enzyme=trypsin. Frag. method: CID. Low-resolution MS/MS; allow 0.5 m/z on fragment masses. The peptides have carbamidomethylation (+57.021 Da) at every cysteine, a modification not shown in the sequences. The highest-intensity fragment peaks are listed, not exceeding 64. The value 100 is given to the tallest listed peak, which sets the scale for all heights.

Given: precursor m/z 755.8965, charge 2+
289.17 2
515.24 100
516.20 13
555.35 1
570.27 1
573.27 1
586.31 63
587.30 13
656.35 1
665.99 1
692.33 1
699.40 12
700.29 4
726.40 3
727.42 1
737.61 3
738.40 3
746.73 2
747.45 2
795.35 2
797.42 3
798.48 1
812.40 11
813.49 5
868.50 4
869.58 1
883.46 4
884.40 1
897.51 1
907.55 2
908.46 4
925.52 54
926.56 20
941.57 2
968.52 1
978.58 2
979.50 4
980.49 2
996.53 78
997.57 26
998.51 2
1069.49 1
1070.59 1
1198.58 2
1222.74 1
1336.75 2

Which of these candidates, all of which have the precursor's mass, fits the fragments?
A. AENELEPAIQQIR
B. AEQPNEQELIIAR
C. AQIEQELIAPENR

C

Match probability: 99%
Fragment ions: [(289.17, "y2"), (515.24, "y4"), (516.20, "y4 13C"), (586.31, "y5"), (587.30, "y5 13C"), (699.40, "y6"), (700.29, "y6 13C"), (812.40, "b7 or y7"), (907.55, "b8-H2O"), (908.46, "b8-NH3"), (925.52, "b8"), (926.56, "b8 13C"), (978.58, "b9-H2O"), (979.50, "b9-NH3"), (980.49, "b9-NH3 13C"), (996.53, "b9"), (997.57, "b9 13C")]